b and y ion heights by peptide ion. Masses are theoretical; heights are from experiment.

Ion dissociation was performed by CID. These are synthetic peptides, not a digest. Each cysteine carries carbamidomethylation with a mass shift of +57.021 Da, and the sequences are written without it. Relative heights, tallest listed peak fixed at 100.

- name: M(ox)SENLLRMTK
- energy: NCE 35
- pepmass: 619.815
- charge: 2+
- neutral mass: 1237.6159
# mass  rel. int.  label
235.07  40  b2
364.12  20  b3
379.20  40  y3
430.72  40  b7 2+
478.16  20  b4
502.78  40  y8 2+
535.30  80  y4
546.30  60  y9 2+
591.24  100  b5
648.39  80  y5
761.47  20  y6
860.43  60  b7
875.51  80  y7
991.47  40  b8
1004.56  40  y8
1092.52  80  b9

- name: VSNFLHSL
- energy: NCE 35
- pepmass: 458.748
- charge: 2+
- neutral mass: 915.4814
# mass  rel. int.  label
132.10  2  y1
187.11  28  b2
219.13  3  y2
301.15  8  b3
356.19  9  y3
365.70  12  y6 2+
393.20  8  b7 2+
409.21  2  y7 2+
448.22  10  b4
469.28  14  y4
561.30  3  b5
616.35  17  y5
698.36  4  b6
730.39  100  y6
785.39  14  b7

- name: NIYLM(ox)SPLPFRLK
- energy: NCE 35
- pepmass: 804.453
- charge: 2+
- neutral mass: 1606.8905
# mass  rel. int.  label
391.20  29  b3
416.30  8  y3
504.28  8  b4
552.82  4  y9 2+
563.37  4  y4
609.36  12  y10 2+
651.32  8  b5
660.42  96  y5
674.86  8  b11 2+
690.89  100  y11 2+
731.40  8  b12 2+
738.35  8  b6
747.43  8  y12 2+
773.50  25  y6
870.56  62  y7
948.49  17  b8
957.59  62  y8
1104.62  38  y9
1217.71  25  y10
1348.71  4  b11
1380.77  21  y11
1461.79  8  b12

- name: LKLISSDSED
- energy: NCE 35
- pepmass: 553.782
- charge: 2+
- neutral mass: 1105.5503
# mass  rel. int.  label
242.19  10  b2
263.09  7  y2
321.71  1  b6 2+
350.12  8  y3
355.27  24  b3
379.23  2  b7 2+
422.74  6  b8 2+
465.15  9  y4
468.35  100  b4
487.26  18  b9 2+
497.24  7  y9 2+
639.21  100  y6
642.42  10  b6
752.29  7  y7
757.45  11  b7
844.48  5  b8
865.38  21  y8
973.52  14  b9
993.47  2  y9

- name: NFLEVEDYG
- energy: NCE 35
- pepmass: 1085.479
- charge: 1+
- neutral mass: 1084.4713
# mass  rel. int.  label
375.20  6  b3
504.25  11  b4
582.24  5  y5
603.31  19  b5
711.28  4  y6
732.36  16  b6
824.37  5  y7
847.38  34  b7
971.44  1  y8
1010.45  100  b8